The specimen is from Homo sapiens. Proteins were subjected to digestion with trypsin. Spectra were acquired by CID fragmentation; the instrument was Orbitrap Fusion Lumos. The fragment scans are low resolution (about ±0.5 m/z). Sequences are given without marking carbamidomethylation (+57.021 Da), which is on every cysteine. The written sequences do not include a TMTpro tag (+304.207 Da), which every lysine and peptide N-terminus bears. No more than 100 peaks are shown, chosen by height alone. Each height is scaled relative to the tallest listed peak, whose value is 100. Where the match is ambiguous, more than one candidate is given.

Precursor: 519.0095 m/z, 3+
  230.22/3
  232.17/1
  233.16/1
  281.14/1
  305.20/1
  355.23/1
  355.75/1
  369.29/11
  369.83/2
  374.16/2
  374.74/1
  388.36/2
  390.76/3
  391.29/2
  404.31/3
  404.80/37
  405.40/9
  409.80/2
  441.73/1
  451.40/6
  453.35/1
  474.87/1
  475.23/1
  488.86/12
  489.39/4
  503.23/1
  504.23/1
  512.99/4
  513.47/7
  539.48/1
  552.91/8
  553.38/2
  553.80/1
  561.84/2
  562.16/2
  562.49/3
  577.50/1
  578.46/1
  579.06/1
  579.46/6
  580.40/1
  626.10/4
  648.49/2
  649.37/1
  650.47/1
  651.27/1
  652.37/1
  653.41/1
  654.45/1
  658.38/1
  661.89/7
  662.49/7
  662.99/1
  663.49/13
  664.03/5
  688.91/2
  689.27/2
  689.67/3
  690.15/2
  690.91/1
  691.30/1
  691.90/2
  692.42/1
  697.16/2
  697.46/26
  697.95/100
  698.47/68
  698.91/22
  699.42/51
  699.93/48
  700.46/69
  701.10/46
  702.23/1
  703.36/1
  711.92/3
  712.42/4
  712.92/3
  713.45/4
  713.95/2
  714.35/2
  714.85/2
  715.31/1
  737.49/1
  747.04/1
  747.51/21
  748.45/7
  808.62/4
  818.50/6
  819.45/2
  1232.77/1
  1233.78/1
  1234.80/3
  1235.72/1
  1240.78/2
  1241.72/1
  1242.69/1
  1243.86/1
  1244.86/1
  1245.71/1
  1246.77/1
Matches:
  KAAPAGK [very weak]
Measured neutral mass: 1554.007 Da
Peak labels: 451.40 -> y1, 579.46 -> y3, 747.51 -> y5, 818.50 -> y6, 369.29 -> b1^2, 808.62 -> b2, 404.80 -> b2^2, 488.86 -> b4^2, 552.91 -> b6^2, 562.49 -> y3-17, 580.40 -> y3 iso1, 748.45 -> y5 iso1, 819.45 -> y6 iso1